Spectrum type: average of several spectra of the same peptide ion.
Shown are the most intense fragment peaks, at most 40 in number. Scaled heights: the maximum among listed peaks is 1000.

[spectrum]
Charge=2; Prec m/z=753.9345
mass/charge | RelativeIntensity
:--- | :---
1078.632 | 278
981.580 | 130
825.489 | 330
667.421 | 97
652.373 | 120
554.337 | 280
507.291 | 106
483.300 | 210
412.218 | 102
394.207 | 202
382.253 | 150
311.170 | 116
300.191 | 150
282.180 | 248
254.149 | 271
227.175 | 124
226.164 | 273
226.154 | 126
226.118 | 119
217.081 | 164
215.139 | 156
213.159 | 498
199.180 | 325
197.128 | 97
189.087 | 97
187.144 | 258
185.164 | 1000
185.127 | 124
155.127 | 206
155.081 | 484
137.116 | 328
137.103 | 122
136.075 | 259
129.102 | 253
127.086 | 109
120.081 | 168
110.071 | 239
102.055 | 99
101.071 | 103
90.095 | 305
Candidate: LVSEPGVGTIATGVAK[Label:13C(6)15N(2)] (99%)
Modifications: a heavy SILAC label on K16
Calculated mass: 1505.8545 Da
Species: Escherichia coli
Interpreted peaks: 155.127 [y1], 226.164 [y2], 382.253 [y4], 483.300 [y5], 554.337 [y6], 667.421 [y7], 825.489 [y9], 981.580 [y11], 1078.632 [y12], 213.159 [b2], 300.191 [b3], 137.116 [y1-H2O], 282.180 [b3-H2O], 185.164 [a2], 127.086 [int PG-CO], 155.081 [int PG], 185.127 [int IA], 187.144 [int TI-CO], 189.087 [int SE-CO], 197.128 [int TI-H2O], 215.139 [int TI], 217.081 [int SE], 254.149 [int PGV], 311.170 [int PGVG], 412.218 [int PGVGT], 102.055 [imm(E)]

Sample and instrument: This one is from Escherichia coli. Fragmentation was carried out by HCD.